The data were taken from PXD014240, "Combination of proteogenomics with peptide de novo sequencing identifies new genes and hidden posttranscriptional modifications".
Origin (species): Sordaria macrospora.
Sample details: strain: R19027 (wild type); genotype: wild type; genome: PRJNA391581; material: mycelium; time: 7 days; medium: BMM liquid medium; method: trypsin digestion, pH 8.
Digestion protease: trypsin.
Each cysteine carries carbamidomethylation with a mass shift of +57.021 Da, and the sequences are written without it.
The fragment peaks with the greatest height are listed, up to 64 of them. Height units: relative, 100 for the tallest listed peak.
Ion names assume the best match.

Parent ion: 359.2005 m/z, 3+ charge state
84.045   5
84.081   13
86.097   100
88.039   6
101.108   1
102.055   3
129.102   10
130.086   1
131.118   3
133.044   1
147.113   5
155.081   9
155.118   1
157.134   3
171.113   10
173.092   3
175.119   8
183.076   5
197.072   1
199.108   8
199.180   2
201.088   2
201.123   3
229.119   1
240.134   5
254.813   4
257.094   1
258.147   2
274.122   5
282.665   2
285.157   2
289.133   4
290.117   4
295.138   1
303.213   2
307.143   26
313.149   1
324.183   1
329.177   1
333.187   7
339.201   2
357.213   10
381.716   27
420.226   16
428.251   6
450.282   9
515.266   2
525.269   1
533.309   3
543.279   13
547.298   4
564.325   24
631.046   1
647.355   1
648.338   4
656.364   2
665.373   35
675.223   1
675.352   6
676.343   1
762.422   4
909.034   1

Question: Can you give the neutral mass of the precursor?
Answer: (m/z − 1.00728) × 3 = 1074.580 Da.

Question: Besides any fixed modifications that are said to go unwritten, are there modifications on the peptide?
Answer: None to report.

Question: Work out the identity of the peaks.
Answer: 84.045 immonium E-H2O, 84.081 immonium K-NH3, 86.097 immonium L/I, 88.039 immonium D, 101.108 a1, 102.055 immonium E, 129.102 y1-H2O, 130.086 y1-NH3, 133.044 immonium C(cam), 147.113 y1, 171.113 int. VA, 201.123 int. EV-CO, 229.119 int. EV, 240.134 b2-H2O, 258.147 b2, 274.122 int. IC, 289.133 y2-H2O, 290.117 y2-NH3, 307.143 y2, 339.201 b3-H2O, 357.213 b3, 420.226 y3, 428.251 b4, 525.269 b5-H2O, 533.309 y4, 543.279 b5, 648.338 y5, 656.364 b6

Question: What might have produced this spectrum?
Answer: KEVADLICK
Probability: 99%
Other contenders: nothing close

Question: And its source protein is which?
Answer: Uncharacterized protein (SMACR_08935, A0A8S8ZPW9), residues 526 to 534.

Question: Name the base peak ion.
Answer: The peak at m/z 86.097 is assigned to immonium L/I, which represents the immonium ion of leucine or isoleucine.

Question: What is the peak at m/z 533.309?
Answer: m/z 533.309 is assigned as y4, that is, the last 4 residues (LICK), charge 1+.